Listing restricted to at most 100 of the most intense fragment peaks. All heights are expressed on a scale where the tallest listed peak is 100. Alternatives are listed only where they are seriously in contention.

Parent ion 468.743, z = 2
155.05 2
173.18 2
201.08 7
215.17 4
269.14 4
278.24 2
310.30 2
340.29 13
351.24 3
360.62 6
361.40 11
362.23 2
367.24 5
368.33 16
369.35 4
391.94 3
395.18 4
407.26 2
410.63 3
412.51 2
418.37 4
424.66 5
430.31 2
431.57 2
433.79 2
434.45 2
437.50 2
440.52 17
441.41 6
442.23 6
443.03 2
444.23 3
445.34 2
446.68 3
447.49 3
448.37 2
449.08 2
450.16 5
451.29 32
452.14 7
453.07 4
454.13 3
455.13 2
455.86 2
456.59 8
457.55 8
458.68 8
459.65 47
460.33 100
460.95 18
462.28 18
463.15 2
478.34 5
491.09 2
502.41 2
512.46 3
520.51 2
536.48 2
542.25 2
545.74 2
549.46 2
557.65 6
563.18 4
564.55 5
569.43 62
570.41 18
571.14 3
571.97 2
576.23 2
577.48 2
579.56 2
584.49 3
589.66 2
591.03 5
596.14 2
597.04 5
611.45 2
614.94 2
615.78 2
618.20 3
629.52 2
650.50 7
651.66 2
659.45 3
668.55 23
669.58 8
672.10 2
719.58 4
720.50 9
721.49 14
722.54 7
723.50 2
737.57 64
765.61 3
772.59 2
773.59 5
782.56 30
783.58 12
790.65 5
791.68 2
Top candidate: GPNVTTGYK
Match confidence: 99%
Mods: none
Chemical formula: C41H65N11O14
Calculated mass: 935.4712 Da
Bond coverage: 6 of 8
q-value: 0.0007
Precursor neutral mass: 935.471 Da
Residues whose order the peaks leave open: Y8-K9
Annotated peaks:
569.43 y5
459.65 precursor-H2O^2+
451.29 b5-H2O or y4-NH3
782.56 y7
668.55 y6
570.41 b6
440.52 y8^2+
368.33 b4
340.29 a4
783.58 y7 13C
669.58 y6 13C
650.50 y6-H2O
367.24 y3
369.35 b4 13C
351.24 b4-NH3
310.30 y2
651.66 y6-H2O 13C

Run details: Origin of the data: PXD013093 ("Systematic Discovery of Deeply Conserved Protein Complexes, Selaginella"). Sample source (organism): Selaginella moellendorffii. Experimental condition: run type: fraction series; material: green tissue; extract: native protein extract, size exclusion chromatography; fraction: SEC fraction 26. The proteins had been digested by trypsin. Spectra from Orbitrap Fusion Lumos. Fragments were measured at unit resolution, so match them within 0.5 m/z.